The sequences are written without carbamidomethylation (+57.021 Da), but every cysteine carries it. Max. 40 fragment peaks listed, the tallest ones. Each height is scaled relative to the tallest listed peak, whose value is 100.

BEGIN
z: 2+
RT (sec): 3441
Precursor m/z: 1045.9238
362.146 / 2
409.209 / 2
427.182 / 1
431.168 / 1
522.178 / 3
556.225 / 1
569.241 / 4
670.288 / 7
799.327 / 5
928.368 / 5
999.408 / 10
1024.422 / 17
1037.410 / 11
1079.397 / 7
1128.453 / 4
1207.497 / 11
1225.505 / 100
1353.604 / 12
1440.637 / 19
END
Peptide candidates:
#1 [+43.0058]-GFNCESKPEAEETCFDK	90%
Modified residues: carbamylation on the N-terminus | Formula: C86H127N23O34S2 | Mass error: -1.3 ppm | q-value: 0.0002 | Species: Homo sapiens | Observed mass: 2089.833 Da | Stretches of unproven order: G1-N3, F15-K17
Identified fragments: 1225.505 -> y10 | 1440.637 -> y12 | 1353.604 -> y11 | 1207.497 -> y10-H2O | 1037.410 -> precursor-NH3^2 | 999.408 -> y8 | 670.288 -> y5 | 928.368 -> y7 | 799.327 -> y6 | 1128.453 -> y9 | 569.241 -> y4 | 522.178 -> b4 | 409.209 -> y3 | 362.146 -> b3 | 556.225 -> int. PEAEE | 427.182 -> int. PEAE

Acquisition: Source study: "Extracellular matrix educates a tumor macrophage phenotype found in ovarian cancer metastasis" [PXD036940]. The sample was prepared from Homo sapiens. Decellularized tissue sections; ECM enriched, solubilized in 8 M urea, reduced, alkylated, Lys-C and trypsin digested; label-free nanoUPLC-MS/MS (Orbitrap), Mascot search. Conditions of this sample: clinical group: ovarian cancer metastasis; extract: ECM enrichment, urea solubilization, trypsin digest. For digestion, trypsin was used. Acquired on Q Exactive.